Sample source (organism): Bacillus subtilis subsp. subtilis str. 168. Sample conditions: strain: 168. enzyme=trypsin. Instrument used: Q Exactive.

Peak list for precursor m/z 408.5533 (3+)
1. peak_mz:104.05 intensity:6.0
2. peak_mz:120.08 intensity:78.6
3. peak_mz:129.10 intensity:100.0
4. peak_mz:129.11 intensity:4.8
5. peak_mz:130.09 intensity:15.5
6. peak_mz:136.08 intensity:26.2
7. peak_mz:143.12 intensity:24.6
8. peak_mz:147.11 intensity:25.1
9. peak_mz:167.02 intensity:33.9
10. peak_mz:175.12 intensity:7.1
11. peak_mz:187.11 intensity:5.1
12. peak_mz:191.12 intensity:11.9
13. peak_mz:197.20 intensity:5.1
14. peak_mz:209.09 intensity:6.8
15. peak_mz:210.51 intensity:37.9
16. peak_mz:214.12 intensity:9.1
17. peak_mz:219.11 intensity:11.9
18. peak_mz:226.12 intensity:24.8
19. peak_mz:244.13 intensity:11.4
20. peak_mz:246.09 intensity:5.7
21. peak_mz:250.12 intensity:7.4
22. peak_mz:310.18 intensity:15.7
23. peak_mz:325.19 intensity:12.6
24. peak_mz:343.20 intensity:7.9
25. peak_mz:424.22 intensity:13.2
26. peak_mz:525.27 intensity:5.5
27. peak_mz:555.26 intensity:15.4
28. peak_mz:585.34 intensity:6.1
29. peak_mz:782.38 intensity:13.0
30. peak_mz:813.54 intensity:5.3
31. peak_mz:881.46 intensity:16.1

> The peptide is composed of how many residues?
Peptide length = 10 residues.

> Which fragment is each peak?
  147.11 y_1 +K
  310.18 y_2 +Y
  424.22 y_3 +N
  555.26 y_4 +M
  782.38 y_6 +NI
  881.46 y_7 +V
  343.20 b_3 +VDK
  129.10 y_1-H2O
  130.09 y_1-NH3
  325.19 b_3-H2O
  187.11 a_2
  104.05 M immonium
  136.08 Y immonium

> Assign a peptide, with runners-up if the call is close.
VDKVNIMNYK (very high)

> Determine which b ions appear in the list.
b3.

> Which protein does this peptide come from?
Large ribosomal subunit protein uL23 (rplW, P42924), residues 51 to 60.

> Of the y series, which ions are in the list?
y1, y2, y3, y4, y6 and y7.

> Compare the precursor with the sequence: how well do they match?
Compared with the calculated m/z (408.5533), the error amounts to +0.1 ppm.